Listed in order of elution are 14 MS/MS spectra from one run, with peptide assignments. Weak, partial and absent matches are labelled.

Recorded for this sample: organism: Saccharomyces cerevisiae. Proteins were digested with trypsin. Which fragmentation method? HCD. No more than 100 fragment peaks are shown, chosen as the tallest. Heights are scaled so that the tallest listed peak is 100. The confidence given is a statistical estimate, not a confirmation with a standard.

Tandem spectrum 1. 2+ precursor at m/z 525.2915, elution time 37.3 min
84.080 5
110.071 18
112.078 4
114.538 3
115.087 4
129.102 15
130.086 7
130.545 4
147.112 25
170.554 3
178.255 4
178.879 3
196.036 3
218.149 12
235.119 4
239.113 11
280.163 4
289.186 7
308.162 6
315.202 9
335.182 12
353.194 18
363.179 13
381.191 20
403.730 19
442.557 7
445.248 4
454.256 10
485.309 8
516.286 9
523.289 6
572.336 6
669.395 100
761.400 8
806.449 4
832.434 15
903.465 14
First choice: AATHPSPVAAK [secure, 99%]
Theoretical neutral mass: 1048.5665 Da | Bonds covered: 8 of 10 | Precursor neutral mass: 1048.568 Da | Order taken from the database: P7-V8
Explained peaks: y1 = 147.112, y2 = 218.149, y3 = 289.186, y5 = 485.309, y6 = 572.336, y7 = 669.395, y8 = 806.449, y8²⁺ = 403.730, y9²⁺ = 454.256, b4 = 381.191, b8 = 761.400, b9 = 832.434, b10 = 903.465, y1-H2O = 129.102, y1-NH3 = 130.086, y9-H2O²⁺ = 445.248, b4-H2O = 363.179, a2 = 115.087, a4 = 353.194, precursor-H2O²⁺ = 516.286, internal HP = 235.119, internal TH = 239.113, internal PSPVAA = 523.289, imm. K-NH3 = 84.080, imm. H = 110.071

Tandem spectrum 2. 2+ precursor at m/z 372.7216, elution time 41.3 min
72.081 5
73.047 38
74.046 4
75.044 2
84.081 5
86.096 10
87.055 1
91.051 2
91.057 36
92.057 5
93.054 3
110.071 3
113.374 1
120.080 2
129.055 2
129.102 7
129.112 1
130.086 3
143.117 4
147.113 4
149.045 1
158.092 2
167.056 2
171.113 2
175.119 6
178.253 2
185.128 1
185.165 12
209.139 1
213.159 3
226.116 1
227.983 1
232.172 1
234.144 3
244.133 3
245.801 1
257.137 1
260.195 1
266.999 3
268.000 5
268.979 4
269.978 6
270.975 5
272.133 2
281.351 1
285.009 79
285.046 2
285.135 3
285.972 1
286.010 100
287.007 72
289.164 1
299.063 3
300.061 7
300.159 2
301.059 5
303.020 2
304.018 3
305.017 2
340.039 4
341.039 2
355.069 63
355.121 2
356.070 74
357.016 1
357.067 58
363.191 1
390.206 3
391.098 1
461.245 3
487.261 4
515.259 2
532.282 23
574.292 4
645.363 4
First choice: VIAATNR [favoured, 75%] / VLAATNR [outside chance, 15%]
The sequence fits with Ile and with Leu.
Precursor neutral mass: 743.429 Da
Explained peaks, assuming the first: y1 = 175.119, y2 = 289.164, y3 = 390.206, y4 = 461.245, y5 = 532.282, y6 = 645.363, b2 = 213.159, y1-NH3 = 158.092, y2-NH3 = 272.133, y5-NH3 = 515.259, a2 = 185.165, imm. V = 72.081, imm. L/I = 86.096, imm. N = 87.055, imm. R = 129.112

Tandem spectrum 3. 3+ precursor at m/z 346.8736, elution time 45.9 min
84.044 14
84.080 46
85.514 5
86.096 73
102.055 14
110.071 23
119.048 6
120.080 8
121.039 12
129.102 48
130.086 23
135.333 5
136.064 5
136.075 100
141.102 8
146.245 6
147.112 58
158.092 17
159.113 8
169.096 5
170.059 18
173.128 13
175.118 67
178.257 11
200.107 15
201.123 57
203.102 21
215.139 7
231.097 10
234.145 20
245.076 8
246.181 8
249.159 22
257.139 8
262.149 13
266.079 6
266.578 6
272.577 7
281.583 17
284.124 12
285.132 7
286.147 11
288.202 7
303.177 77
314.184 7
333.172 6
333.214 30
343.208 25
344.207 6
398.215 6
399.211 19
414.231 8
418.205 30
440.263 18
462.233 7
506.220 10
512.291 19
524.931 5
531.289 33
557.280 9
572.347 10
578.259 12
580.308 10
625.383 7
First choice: KGDIIIHSR [secure, 98%]
Theoretical neutral mass: 1037.5982 Da | Bonds covered: 5 of 8 | Precursor neutral mass: 1037.599 Da | Order taken from the database: K1-I4
Explained peaks: y1 = 175.118, y2 = 262.149, y3 = 399.211, y3²⁺ = 200.107, y4 = 512.291, y5 = 625.383, b4 = 414.231, y1-NH3 = 158.092, b2-NH3 = 169.096, b3-NH3 = 284.124, imm. K-NH3 = 84.080, imm. L/I = 86.096, imm. H = 110.071

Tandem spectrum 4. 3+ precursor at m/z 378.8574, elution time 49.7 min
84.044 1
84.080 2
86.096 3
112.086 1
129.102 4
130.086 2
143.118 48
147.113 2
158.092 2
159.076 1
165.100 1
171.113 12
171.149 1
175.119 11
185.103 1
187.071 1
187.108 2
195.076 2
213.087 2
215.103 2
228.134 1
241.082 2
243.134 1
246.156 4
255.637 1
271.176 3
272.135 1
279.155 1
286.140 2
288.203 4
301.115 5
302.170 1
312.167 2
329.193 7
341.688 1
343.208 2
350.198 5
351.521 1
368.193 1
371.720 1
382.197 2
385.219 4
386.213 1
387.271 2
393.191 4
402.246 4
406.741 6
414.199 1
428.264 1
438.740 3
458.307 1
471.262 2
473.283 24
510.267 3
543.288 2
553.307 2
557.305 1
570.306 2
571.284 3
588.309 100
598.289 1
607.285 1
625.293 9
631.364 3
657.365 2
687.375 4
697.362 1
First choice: EELRDVM[Oxidation]AR [probable, 90%]
Theoretical neutral mass: 1133.5499 Da | Bonds covered: 6 of 8 | Precursor neutral mass: 1133.550 Da | Order taken from the database: D5-V6
Explained peaks: y1 = 175.119, y2 = 246.156, y3 = 393.191, y5 = 607.285, y6²⁺ = 382.197, y7²⁺ = 438.740, y1-NH3 = 158.092, y3-CH4SO = 329.193, y4-CH4SO = 428.264, y5-CH4SO = 543.288, y6-CH4SO²⁺ = 350.198, y7-CH4SO²⁺ = 406.741, b2-H2O = 241.082, b4-H2O = 510.267, b4-H2O²⁺ = 255.637, b5-H2O = 625.293, imm. E-H2O = 84.044, imm. L/I = 86.096, imm. R-NH3 = 112.086
Looks chimeric with: AVDANLR [z=2] - b2 = 171.113, b3 = 286.140, y2 = 288.203, y3 = 402.246, y4 = 473.283, y5 = 588.309, y6 = 687.375

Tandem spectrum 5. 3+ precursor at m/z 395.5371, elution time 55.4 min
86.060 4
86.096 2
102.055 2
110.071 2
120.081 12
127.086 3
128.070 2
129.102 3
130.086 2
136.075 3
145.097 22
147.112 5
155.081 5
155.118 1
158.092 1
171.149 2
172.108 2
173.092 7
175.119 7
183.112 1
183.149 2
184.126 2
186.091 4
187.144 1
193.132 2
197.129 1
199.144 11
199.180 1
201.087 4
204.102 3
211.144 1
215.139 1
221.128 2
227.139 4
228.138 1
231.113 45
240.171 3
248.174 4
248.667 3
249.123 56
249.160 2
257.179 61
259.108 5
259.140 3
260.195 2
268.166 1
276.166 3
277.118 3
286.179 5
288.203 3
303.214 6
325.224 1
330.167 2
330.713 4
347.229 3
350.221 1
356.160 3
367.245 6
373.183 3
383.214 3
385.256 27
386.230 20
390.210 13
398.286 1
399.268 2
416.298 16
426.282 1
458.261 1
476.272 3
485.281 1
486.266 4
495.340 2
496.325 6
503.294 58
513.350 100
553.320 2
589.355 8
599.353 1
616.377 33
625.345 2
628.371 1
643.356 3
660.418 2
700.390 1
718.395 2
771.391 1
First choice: YLHSMGLAHR [probable, 90%]
Theoretical neutral mass: 1183.5920 Da | Bonds covered: 4 of 9 | Precursor neutral mass: 1183.589 Da | Order taken from the database: Y1-H3, S4-M5, G6-L7, A8-H9
Explained peaks: y1 = 175.119, y3 = 383.214, y5 = 553.320, y7 = 771.391, y1-NH3 = 158.092, b2-H2O = 259.140, a2 = 249.160, imm. L/I = 86.096, imm. H = 110.071, imm. Y = 136.075

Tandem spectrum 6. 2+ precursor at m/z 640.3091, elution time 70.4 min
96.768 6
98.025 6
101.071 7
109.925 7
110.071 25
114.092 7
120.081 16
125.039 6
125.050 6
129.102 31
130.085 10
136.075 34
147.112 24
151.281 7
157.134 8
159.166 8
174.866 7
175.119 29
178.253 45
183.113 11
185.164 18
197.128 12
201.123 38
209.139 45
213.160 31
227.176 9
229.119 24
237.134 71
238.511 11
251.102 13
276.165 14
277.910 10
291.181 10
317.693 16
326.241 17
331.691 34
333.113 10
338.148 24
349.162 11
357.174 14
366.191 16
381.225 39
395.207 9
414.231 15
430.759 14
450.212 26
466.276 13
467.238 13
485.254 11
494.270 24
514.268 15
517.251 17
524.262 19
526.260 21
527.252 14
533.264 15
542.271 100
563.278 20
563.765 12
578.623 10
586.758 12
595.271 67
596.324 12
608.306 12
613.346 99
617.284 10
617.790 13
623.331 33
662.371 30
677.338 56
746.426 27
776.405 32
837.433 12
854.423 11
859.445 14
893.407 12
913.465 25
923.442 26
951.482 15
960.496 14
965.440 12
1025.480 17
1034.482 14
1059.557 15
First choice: DLQM[+15.9949]VNITC[+71.0371]R [probable, 90%]
Precursor neutral mass: 1278.604 Da
Explained peaks: y1 = 175.119, y2 = 349.162, y3 = 450.212, y5 = 677.338, y6 = 776.405, y7 = 923.442, y8²⁺ = 526.260, b2 = 229.119, b3 = 357.174, y7-CH4SO = 859.445, y8-NH3 = 1034.482, y8-H2O²⁺ = 517.251, a2 = 201.123, precursor-CH4SO²⁺ = 608.306, imm. Q = 101.071

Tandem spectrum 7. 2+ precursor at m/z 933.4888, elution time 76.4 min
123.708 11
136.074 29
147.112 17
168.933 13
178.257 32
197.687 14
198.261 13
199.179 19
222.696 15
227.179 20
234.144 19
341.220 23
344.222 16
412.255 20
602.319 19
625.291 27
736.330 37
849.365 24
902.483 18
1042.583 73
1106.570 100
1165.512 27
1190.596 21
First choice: LLNASNFPAITVHGHM[Oxidation]K [probable, 90%]
Theoretical neutral mass: 1864.9618 Da | Bonds covered: 6 of 16 | Precursor neutral mass: 1864.963 Da | Order taken from the database: S5-F7, P8-V12, H13-M16
Explained peaks: y1 = 147.112, y5 = 625.291, y10 = 1106.570, b2 = 227.179, b3 = 341.220, b4 = 412.255, y10-CH4SO = 1042.583, a2 = 199.179

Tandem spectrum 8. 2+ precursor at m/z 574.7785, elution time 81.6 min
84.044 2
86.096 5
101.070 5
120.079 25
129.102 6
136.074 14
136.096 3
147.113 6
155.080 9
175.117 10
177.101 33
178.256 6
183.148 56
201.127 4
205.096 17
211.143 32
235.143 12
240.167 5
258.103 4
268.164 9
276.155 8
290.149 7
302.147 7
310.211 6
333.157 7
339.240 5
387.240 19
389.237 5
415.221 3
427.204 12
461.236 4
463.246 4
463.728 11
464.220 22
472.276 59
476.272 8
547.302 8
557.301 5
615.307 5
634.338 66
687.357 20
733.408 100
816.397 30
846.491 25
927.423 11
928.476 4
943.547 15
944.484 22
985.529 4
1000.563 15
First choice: GFQELFHDR [secure, 99%]
Theoretical neutral mass: 1147.5411 Da | Bonds covered: 6 of 8 | Precursor neutral mass: 1147.542 Da | Order taken from the database: G1-F2, L5-F6
Explained peaks: y1 = 175.117, y2 = 290.149, y3 = 427.204, y5 = 687.357, y6 = 816.397, b2 = 205.096, b3 = 333.157, y7-NH3 = 927.423, y7-H2O²⁺ = 463.728, y7-NH3²⁺ = 464.220, a2 = 177.101, imm. E-H2O = 84.044, imm. L/I = 86.096, imm. Q = 101.070, imm. F = 120.079

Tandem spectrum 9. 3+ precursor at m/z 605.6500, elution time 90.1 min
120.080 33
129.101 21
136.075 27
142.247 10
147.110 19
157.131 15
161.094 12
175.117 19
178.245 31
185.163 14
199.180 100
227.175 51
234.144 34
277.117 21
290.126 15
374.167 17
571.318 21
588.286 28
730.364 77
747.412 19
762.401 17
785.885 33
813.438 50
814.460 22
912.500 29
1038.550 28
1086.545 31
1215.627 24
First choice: IIEPFEC[+71.0371]VEISHISK [probable, 90%]
Precursor neutral mass: 1813.928 Da
Explained peaks: y1 = 147.110, y2 = 234.144, y5 = 571.318, y7 = 813.438, y8 = 912.500, y9 = 1086.545, y10 = 1215.627, y12²⁺ = 730.364, b2 = 227.175, y1-H2O = 129.101, y13-H2O²⁺ = 785.885, a2 = 199.180, internal FE = 277.117, internal EPF = 374.167, imm. F = 120.080

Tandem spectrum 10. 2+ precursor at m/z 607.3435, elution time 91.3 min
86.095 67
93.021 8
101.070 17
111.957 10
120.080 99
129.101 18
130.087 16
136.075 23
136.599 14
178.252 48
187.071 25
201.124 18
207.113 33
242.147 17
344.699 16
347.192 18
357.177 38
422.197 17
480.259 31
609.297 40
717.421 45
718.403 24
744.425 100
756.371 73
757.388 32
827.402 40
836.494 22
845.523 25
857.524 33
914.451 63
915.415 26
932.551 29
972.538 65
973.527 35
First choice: GALDIGINLAEK [probable, 90%]
Theoretical neutral mass: 1212.6714 Da | Bonds covered: 4 of 11 | Precursor neutral mass: 1212.672 Da | Order taken from the database: G1-L3, G6-L9, A10-K12
Explained peaks: y3 = 347.192, y7 = 744.425, y9 = 972.538, b3 = 242.147, b4 = 357.177, y1-H2O = 129.101, y1-NH3 = 130.087, a2 = 101.070, imm. L/I = 86.095
Looks chimeric with: EGLSAFEFASR [z=2] - b2 = 187.071, y4 = 480.259, y5 = 609.297, y6 = 756.371, y7 = 827.402

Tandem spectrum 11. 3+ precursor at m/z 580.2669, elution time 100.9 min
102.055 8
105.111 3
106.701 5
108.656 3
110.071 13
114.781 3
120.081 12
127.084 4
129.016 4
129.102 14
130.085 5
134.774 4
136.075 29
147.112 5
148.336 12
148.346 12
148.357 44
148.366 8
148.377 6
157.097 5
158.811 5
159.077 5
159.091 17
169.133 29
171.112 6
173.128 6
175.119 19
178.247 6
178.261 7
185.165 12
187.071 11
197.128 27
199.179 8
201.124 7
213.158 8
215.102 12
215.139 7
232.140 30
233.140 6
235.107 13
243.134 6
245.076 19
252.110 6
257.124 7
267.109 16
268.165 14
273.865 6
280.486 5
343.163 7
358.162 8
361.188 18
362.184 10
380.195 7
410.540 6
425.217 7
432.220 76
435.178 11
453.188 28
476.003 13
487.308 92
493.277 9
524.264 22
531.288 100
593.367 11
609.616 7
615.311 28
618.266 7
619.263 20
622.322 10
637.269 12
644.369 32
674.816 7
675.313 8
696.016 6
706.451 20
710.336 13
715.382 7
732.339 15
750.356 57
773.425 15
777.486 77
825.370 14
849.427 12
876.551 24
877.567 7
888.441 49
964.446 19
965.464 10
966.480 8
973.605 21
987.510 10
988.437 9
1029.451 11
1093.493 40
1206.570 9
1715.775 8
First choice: HELLEEYDWYWR [probable, 90%]
Theoretical neutral mass: 1737.7787 Da | Bonds covered: 9 of 11 | Precursor neutral mass: 1737.779 Da | Order taken from the database: H1-E2, Y10-W11
Explained peaks: y1 = 175.119, y3 = 524.264, y4 = 710.336, y5 = 825.370, y6 = 988.437, b2 = 267.109, b3 = 380.195, b4 = 493.277, b5 = 622.322, b8 = 1029.451, b3-H2O = 362.184, imm. E = 102.055, imm. H = 110.071, imm. Y = 136.075, imm. W = 159.091

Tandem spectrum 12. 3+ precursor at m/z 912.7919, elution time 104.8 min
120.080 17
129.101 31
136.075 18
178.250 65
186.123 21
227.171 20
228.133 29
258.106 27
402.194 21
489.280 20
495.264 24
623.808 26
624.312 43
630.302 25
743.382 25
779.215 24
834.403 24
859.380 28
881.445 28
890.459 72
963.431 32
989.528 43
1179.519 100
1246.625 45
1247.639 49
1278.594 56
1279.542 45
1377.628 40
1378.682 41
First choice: DTGKVELFVQEIVVSEEDSEKNNK [probable, 90%]
Theoretical neutral mass: 2735.3501 Da | Bonds covered: 11 of 23 | Precursor neutral mass: 2735.354 Da | Order taken from the database: D1-K4, V5-E6, Q10-E11, S15-E16, D18-K24
Explained peaks: y7 = 834.403, y8 = 963.431, y10 = 1179.519, y11 = 1278.594, y12 = 1377.628, b4 = 402.194, b6 = 630.302, b7 = 743.382, b8 = 890.459, b9 = 989.528, b9²⁺ = 495.264, b11 = 1246.625, b11²⁺ = 623.808, y1-H2O = 129.101, internal GK = 186.123, internal VQ = 228.133, internal QE = 258.106, imm. F = 120.080

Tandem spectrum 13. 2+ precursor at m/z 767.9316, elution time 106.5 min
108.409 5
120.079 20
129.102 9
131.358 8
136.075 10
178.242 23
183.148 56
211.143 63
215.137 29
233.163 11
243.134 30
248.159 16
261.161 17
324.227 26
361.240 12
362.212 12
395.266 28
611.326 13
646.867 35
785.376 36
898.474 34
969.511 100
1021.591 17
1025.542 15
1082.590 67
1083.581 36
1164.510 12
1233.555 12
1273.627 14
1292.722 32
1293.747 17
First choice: IEPLIAIC[+71.0371]SYITK [probable, 90%]
Precursor neutral mass: 1533.849 Da
Explained peaks: y2 = 248.159, y3 = 361.240, y6 = 785.376, y7 = 898.474, y8 = 969.511, y9 = 1082.590, y11 = 1292.722, y11²⁺ = 646.867, b2 = 243.134, y1-H2O = 129.102, a2 = 215.137, internal PL-CO = 183.148, internal PL = 211.143, internal PLI = 324.227, internal PLIA = 395.266, imm. Y = 136.075

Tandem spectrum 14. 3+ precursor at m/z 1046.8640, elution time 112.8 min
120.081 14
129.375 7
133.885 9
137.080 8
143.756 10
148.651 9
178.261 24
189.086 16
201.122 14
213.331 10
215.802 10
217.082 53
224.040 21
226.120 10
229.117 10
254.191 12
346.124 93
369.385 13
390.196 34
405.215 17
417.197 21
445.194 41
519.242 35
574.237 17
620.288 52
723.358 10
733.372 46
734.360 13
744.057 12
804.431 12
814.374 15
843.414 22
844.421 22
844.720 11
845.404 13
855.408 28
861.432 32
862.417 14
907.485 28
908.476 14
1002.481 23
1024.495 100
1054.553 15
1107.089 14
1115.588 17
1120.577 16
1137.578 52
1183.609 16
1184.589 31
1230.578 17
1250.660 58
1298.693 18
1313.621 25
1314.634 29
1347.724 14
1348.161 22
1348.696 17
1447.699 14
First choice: SEEVPQGSTLGVDFIDTLLLYQLTENEK [probable, 90%]
Theoretical neutral mass: 3137.5656 Da | Bonds covered: 12 of 27 | Precursor neutral mass: 3137.570 Da | Order taken from the database: S1-E2, P5-V12, D13-L18, N26-K28
Explained peaks: y3 = 390.196, y4 = 519.242, y5 = 620.288, y6 = 733.372, y7 = 861.432, y8 = 1024.495, y9 = 1137.578, y10 = 1250.660, b2 = 217.082, b3 = 346.124, b4 = 445.194, b12 = 1184.589, y7-H2O = 843.414, a2 = 189.086, a4 = 417.197, internal EV-CO = 201.122, internal PQ = 226.120, internal EV = 229.117, internal LYQ = 405.215, imm. F = 120.081, y7-H2O 13C = 844.421